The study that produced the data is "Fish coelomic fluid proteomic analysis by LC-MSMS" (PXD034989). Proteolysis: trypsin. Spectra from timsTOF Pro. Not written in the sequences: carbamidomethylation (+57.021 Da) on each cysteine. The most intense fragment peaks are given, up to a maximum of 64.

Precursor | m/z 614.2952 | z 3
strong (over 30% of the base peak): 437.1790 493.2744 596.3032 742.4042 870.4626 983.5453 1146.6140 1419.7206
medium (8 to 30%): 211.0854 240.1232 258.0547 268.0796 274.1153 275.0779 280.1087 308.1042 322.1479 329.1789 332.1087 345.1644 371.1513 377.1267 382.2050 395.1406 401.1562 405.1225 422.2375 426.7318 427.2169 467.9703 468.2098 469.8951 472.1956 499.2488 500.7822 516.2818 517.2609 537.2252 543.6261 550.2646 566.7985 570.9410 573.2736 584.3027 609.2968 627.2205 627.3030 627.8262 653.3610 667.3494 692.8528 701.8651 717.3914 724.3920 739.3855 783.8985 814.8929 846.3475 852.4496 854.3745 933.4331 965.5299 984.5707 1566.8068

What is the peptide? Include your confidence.
NCFSWYLQKPGESPK (near certain, 99%)

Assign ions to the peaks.
258.0547 -> b(2)-NH3, 274.1153 -> internal SW, 275.0779 -> b(2), 280.1087 -> internal CF-CO, 308.1042 -> internal CF, 371.1513 -> internal PGES, 405.1225 -> b(3)-NH3, 426.7318 -> y(8)-H2O 2+, 427.2169 -> y(8)-NH3 2+, 437.1790 -> internal SWY, 468.2098 -> internal PGESP, 499.2488 -> y(5)-H2O, 517.2609 -> y(5), 550.2646 -> internal SWYL, 596.3032 -> y(6)-H2O, 724.3920 -> y(7)-H2O, 742.4042 -> y(7), 783.8985 -> y(13) 2+, 852.4496 -> y(8)-H2O, 870.4626 -> y(8), 965.5299 -> y(9)-H2O, 983.5453 -> y(9), 1146.6140 -> y(10), 1419.7206 -> y(12), 1566.8068 -> y(13)

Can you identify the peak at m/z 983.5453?
m/z 983.5453: y(9), the last 9 residues (LQKPGESPK), charge 1+.

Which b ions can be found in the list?
b2.